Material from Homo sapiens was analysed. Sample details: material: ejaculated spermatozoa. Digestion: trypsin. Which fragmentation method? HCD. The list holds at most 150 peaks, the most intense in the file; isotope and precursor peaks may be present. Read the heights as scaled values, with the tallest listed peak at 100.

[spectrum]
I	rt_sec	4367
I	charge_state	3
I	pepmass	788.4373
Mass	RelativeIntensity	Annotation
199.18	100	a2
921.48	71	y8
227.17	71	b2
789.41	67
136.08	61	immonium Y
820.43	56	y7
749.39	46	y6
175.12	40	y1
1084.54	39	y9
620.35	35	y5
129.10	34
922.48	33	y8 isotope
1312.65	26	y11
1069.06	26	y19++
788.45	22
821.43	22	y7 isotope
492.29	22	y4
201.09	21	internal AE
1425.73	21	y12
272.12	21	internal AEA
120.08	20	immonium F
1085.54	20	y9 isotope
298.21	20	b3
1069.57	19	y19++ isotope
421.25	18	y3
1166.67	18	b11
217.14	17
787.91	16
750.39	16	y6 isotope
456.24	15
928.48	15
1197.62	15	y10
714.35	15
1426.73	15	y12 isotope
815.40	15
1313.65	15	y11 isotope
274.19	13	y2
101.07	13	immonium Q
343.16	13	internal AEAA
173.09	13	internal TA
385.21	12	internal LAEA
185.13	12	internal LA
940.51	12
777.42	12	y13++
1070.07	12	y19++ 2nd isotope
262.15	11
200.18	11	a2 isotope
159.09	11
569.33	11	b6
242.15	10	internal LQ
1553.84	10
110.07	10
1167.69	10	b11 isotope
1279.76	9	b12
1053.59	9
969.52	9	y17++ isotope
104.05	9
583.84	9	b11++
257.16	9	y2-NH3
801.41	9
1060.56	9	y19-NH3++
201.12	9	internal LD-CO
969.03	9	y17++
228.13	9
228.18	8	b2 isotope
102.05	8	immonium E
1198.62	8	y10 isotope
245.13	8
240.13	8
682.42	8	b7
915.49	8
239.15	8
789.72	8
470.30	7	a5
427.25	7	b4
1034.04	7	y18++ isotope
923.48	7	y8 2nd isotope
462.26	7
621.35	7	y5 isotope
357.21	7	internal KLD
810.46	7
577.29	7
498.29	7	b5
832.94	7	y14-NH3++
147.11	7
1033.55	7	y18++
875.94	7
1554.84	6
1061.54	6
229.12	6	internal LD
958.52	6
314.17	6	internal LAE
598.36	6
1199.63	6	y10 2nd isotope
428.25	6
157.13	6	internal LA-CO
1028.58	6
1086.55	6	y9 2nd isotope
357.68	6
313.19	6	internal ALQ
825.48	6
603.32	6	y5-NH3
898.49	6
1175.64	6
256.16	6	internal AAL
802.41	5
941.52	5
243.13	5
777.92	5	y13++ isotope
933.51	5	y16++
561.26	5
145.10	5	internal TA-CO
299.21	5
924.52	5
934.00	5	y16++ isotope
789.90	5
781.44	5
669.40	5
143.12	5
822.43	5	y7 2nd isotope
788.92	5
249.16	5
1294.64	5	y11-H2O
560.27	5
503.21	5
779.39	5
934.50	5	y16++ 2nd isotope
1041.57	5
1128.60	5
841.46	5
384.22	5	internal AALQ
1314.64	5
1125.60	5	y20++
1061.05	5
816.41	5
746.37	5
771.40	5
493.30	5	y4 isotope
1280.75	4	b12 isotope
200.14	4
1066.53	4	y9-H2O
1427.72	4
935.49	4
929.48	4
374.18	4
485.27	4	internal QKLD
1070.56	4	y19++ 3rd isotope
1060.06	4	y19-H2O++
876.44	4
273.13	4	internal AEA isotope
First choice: LLAEAALQKLDLYTAEQAFVR (0.99)
Error: +0.2 ppm | Intensity explained: 69% | Cleavages seen: 20 of 20 | Protein: WD repeat-containing protein 35 (WDR35, Q9P2L0) | Protein positions: 701-721 | Organism: Homo sapiens | Measured neutral mass: 2362.290 Da | Stretches of unproven order: none